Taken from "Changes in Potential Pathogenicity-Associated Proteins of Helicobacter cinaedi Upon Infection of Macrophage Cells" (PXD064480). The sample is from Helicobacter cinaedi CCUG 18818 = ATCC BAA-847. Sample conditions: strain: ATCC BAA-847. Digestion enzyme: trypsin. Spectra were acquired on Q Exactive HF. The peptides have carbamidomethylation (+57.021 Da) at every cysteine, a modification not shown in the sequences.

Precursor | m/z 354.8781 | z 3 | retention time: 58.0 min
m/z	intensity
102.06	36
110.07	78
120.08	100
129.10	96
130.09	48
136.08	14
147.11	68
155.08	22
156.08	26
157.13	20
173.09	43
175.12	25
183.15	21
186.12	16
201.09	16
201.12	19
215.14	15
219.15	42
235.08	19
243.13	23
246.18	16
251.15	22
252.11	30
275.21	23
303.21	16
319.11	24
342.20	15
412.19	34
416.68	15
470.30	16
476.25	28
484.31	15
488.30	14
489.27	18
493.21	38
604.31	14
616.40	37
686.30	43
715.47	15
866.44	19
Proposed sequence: AEFVELVKK [almost certain]
Modifications: none; Cleavages seen: 5 of 8; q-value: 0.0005; Protein: DNA-binding protein HU (hup, A0AAI8QHU3); Location: 4-12; Precursor neutral mass: 1061.612 Da; Residues the ladder does not order: A1-E2, E5-V7
Labelled peaks:
m/z 147.11: y1 +K
m/z 275.21: y2 +K
m/z 616.40: y5 +ELV
m/z 715.47: y6 +V
m/z 201.09: b2 +AE
m/z 129.10: y1-H2O
m/z 130.09: y1-NH3
m/z 173.09: a2
m/z 342.20: VEL internal
m/z 470.30: ELVK internal
m/z 489.27: FVEL internal
m/z 102.06: E immonium
m/z 120.08: F immonium